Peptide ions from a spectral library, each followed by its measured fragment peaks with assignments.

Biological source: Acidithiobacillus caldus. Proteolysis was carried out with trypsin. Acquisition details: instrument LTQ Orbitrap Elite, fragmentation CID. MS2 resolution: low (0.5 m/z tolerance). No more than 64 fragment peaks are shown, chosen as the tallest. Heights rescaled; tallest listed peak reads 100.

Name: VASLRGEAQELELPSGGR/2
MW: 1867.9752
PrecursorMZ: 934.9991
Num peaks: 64
456.29 17 y5-NH3
473.26 31 y5
568.42 11 y6-H2O
579.28 10
586.32 70 y6
614.24 14
641.22 12
652.27 22
668.50 10
674.33 12
685.60 10
713.57 23
715.36 16 y7
730.39 12
756.69 17
767.38 10 b8-NH3
784.76 13
791.43 11
792.51 18
798.39 9
806.48 15 y15²⁺
807.36 10
828.44 46 y8
832.60 11
850.14 9 y16²⁺
861.05 10
870.47 16
874.52 35
880.47 11
885.34 28
886.20 11
890.42 13
891.47 30
892.41 10
894.40 16 b9-H2O
902.70 14
904.02 14
905.09 51
905.76 69
912.15 13
912.81 25
916.44 60
917.45 76
918.54 24
920.16 11
925.31 65
926.15 100 precursor-H2O²⁺
972.25 10
972.98 29
1041.75 47
1085.41 32 y10
1113.76 11
1156.66 44 y11
1157.62 14 y11 M+1
1255.71 14 a12
1283.68 85 b12
1284.68 29 b12 M+1
1342.75 28 y13
1343.92 12 y13 M+1
1368.86 10
1396.76 50 b13
1397.72 14 b13 M+1
1695.13 9
1713.19 10
Estimated probability: 99%

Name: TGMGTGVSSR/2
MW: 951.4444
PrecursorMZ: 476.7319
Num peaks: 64
159.01 2
175.03 3 y1
216.05 3
227.00 3
244.02 4
245.06 5
262.09 3
262.97 4
267.93 1
274.14 2
290.07 6 b3
294.93 3
302.10 2
329.01 3
340.97 2
347.27 4 b4
349.21 14 y3
350.16 1 y3 M+1
354.00 10
380.14 1
385.97 10
386.99 4
387.98 7
388.76 15 y8-H2O²⁺
390.93 2
397.70 21 y8²⁺
398.38 1
399.15 2
400.08 3
412.24 2
416.01 2
417.20 3
424.15 4
426.23 2 y9²⁺
430.14 8
431.16 2
432.23 1
443.93 2
445.85 2
448.21 11 b5 or y4
449.18 2
454.13 1
455.68 1
458.05 4
458.90 27
460.07 3
466.91 1
467.79 100 precursor-H2O²⁺
468.44 12
487.18 3
505.27 26 y5 or b6
506.23 4
586.29 6 b7-H2O
587.24 2 b7-H2O M+1
604.29 3 b7
606.34 10 y6
607.49 2 y6 M+1
645.32 3 y7-H2O
663.34 33 y7
664.33 8 y7 M+1
709.28 13
710.41 4
794.45 4 y8
795.36 1 y8 M+1
Estimated probability: 99%

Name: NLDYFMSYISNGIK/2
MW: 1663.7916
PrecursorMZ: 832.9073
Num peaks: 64
317.22 5 y3
326.12 5 b3-NH3
343.20 19 b3
414.13 5
431.27 29 y4
461.21 5
478.18 6 a4
506.35 12 b4
518.30 54 y5
608.28 6
628.57 5
631.36 45 y6
636.27 8 b5-NH3
653.26 33 b5
654.26 6 b5 M+1
691.42 6
704.12 5
739.45 5
749.27 8
767.63 20
777.25 5
784.35 37 b6
785.56 6
794.43 38 y7
795.62 10 y7 M+1
810.62 6
813.99 5
815.30 23
816.45 6
820.78 4
823.07 5
823.89 11 precursor-H2O²⁺
824.81 4
854.50 9
864.59 9
871.36 12 b7
881.47 100 y8
882.47 10 y8 M+1
885.45 8
960.56 5
961.26 7
994.48 5 y9-H2O
995.74 11
1012.46 95 y9
1013.49 14 y9 M+1
1016.59 9
1017.62 7
1034.43 21 b8
1035.38 7 b8 M+1
1129.39 7 b9-H2O
1130.35 9
1142.65 5 y10-NH3
1147.48 34 b9
1148.52 8 b9 M+1
1159.55 69 y10
1160.55 16 y10 M+1
1234.54 15 b10
1235.51 7 b10 M+1
1322.63 27 y11
1323.82 8 y11 M+1
1420.87 5
1437.64 52 y12
1438.65 15 y12 M+1
1519.01 7
Estimated probability: 99%